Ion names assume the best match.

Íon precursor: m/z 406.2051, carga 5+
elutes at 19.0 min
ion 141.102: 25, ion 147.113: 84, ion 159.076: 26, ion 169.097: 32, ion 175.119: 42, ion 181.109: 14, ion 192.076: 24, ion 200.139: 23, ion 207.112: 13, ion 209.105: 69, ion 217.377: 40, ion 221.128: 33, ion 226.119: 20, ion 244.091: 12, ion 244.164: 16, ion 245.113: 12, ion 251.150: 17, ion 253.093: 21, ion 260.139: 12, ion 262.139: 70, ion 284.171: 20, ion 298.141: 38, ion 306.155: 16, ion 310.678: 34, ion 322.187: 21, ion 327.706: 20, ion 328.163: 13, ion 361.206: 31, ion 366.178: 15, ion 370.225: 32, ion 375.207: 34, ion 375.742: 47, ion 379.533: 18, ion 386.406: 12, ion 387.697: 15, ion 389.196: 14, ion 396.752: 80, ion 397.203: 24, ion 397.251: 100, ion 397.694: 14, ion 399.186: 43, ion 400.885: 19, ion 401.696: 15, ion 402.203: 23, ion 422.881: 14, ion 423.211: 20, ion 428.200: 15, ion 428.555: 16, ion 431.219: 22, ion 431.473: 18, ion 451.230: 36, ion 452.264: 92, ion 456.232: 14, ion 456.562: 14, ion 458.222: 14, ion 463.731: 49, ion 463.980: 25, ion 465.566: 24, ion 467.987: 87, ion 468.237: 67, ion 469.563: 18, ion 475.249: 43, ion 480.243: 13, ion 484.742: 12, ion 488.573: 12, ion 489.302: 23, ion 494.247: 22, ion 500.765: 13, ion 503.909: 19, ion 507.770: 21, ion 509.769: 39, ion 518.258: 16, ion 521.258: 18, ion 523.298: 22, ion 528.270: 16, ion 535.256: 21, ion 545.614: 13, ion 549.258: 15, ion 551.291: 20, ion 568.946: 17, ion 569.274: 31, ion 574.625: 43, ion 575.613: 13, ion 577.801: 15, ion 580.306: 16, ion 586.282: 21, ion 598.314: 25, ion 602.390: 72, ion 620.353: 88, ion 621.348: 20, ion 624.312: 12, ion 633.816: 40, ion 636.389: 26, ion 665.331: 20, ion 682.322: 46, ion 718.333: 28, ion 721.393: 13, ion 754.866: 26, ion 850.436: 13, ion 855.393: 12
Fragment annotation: 147.113 -> y1, 262.139 -> y2, 361.206 -> y3, 181.109 -> y3 2+, 475.249 -> y4, 718.333 -> y6, 855.393 -> y7, 428.200 -> y7 2+, 484.742 -> y8 2+, 402.203 -> y10 3+, 545.614 -> y13 3+, 574.625 -> y14 3+, 159.076 -> b2, 518.258 -> b13 3+, 245.113 -> y2-NH3, 458.222 -> y4-NH3, 586.282 -> y5-NH3, 521.258 -> b9-H2O 2+, 577.801 -> b10-H2O 2+
Peptide candidates:
1. GTFSHRHHVLHDQNVDK	99%
Error: +0.5 ppm | Intensity explained: 18% | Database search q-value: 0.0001 | Protein match: 2-oxoglutarate dehydrogenase complex component E1 (Ogdh, Q60597) | Residues: 681-697 | Observed mass: 2025.989 Da | Residues the ladder does not order: G1-T2, H5-H7, H8-V9, D12-Q13
Likely also present: AKPAETPAPAHK [z=3] - 200.139 -> b2, 284.171 -> y2, 452.264 -> y4, 523.298 -> y5, 598.314 -> b6, 620.353 -> y6, 721.393 -> y7, 850.436 -> y8

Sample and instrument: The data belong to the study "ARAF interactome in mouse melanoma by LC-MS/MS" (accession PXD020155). This sample is of Mus musculus origin. Conditions of this sample: strain: NRAS-mutated mouse melanoma cells; material: cultured melanoma cells; medium: HAM F-12 with 10% fetal bovine serum; extract: anti-ARAF immunoprecipitation, on-bead tryptic digest. Proteins were proteolysed with trypsin. The fragmentation method was HCD, and the measurements were made on Q Exactive HF-X.